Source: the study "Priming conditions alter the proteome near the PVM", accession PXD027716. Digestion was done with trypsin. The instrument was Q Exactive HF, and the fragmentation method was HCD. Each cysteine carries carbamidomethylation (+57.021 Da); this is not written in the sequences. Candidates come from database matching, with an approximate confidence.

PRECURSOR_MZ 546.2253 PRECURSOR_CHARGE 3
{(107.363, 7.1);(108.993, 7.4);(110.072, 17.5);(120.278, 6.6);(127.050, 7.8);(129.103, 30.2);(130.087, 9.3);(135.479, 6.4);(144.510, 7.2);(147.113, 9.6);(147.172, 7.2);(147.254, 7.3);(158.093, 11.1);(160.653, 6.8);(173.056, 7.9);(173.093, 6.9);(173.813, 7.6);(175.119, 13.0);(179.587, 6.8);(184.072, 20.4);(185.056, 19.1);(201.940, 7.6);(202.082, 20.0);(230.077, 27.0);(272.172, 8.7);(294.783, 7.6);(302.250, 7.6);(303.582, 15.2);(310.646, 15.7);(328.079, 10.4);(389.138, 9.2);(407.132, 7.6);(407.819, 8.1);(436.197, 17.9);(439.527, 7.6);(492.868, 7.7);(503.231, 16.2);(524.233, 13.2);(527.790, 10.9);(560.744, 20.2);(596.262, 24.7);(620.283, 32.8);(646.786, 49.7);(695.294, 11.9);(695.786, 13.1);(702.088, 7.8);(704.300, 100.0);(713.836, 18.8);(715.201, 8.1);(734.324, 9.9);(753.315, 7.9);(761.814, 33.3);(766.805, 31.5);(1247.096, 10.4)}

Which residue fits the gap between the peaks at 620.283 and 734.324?
They sit 114.041 apart, and that matches asparagine (N) (residue mass 114.043).

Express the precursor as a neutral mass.
1635.654 Da. Working: subtract the proton mass 1.00728 from the m/z, then multiply by 3.

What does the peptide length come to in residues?
14 residues long.

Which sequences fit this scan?
  NDDTADRDNPSTCR [99%]

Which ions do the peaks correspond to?
ion	m/z
y1-NH3	158.093
internal-TA	173.093
y1	175.119
a2	202.082
b2	230.077
y5^2+	310.646
b3-NH3	328.079
y3	436.197
y8^2+	503.231
y9^2+	560.744
y10^2+	596.262
y5	620.283
y11^2+	646.786
y12-H2O^2+	695.294
y12-NH3^2+	695.786
y12^2+	704.300
y6	734.324
y13^2+	761.814